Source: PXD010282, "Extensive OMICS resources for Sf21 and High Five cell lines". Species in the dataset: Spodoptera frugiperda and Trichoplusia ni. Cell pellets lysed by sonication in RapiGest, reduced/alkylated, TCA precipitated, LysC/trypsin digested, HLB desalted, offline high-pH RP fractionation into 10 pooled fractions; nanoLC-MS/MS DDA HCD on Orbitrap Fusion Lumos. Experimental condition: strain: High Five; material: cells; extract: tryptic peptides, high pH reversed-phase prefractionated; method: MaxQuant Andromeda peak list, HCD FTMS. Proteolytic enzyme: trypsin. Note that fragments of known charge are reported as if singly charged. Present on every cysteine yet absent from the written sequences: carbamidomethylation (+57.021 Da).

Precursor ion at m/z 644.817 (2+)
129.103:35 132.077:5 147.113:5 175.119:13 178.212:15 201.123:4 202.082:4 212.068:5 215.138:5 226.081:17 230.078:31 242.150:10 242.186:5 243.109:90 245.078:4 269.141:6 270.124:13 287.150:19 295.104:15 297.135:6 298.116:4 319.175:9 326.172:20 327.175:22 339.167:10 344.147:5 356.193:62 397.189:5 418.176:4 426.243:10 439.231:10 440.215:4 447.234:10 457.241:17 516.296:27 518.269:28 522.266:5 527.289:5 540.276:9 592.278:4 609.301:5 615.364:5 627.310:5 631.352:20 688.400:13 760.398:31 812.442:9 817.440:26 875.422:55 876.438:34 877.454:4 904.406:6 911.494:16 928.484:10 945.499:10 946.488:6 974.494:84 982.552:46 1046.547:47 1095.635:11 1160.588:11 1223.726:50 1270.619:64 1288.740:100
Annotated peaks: 175.119 [y1] | 319.175 [y3] | 447.234 [y4] | 518.269 [y5] | 631.352 [y6] | 760.398 [y7] | 875.422 [y8] | 974.494 [y9] | 1160.588 [y10] | 297.135 [b2-H2O] | 298.116 [b2-NH3] | 397.189 [b3-NH3] | 287.150 [a2] | 344.147 [internal VDE]
Matches:
  QWVDELAQSGR | 0.99
Formula: C55H85N17O19 | Matched intensity: 24% | Bond coverage: 9 of 10 | From protein: UPF0518 protein GF15501 isoform X1 (LOC113499151, A0A7E5W3T6) | Position in protein: 464-474 | Species: Trichoplusia ni | Measured neutral mass: 1287.619 Da | Residues the ladder does not order: S9-G10